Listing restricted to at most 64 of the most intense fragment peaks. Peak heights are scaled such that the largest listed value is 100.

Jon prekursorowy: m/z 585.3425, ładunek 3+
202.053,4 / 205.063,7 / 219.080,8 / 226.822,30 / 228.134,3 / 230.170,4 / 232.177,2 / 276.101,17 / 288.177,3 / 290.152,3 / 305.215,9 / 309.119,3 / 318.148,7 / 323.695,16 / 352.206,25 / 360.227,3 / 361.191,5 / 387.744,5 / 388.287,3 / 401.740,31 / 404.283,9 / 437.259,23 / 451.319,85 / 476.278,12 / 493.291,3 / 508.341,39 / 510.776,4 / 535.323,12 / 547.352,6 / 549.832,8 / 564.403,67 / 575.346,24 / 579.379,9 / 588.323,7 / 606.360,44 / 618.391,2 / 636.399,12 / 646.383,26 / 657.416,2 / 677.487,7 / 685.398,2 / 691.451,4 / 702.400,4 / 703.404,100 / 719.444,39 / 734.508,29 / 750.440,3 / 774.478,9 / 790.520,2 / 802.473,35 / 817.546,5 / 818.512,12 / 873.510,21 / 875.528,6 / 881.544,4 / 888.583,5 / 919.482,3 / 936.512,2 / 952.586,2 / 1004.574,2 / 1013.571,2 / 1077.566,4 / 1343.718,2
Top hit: [+304.2071]-VMALVGENGAGK[+304.2071] [99%]
Chemical formula: C64[13C]14H134N16[15N]4O22S
Precursor mass error: +0.2 ppm
Intensity explained: 33%
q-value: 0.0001
Order not shown by the fragments: none
Peaks accounted for:
- 451.319: y1
- 508.341: y2
- 579.379: y3
- 636.399: y4
- 750.440: y5
- 936.512: y7
- 404.283: b1
- 535.323: b2
- 606.360: b3
- 719.444: b4
- 818.512: b5
- 875.528: b6
- 1004.574: b7
- 618.391: y4-H2O
- 919.482: y7-NH3
- 691.451: a4
- 790.520: a5
- 305.215: intact tag
Further peaks fit a co-eluting peptide: [+304.2071]-GNVAGVAM[+15.9949]GLIK[+304.2071] (3+, m/z 585.35): b2 476.278, y2 564.403, b3 575.346, b4 646.383, y3 677.487, b5 703.404, y4 734.508, b6 802.473, b7 873.510, y5 881.544, y6 952.586, b9 1077.566

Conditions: Digestion of the proteins employed trypsin. The mass spectrometer used for acquisition was Orbitrap Fusion Lumos.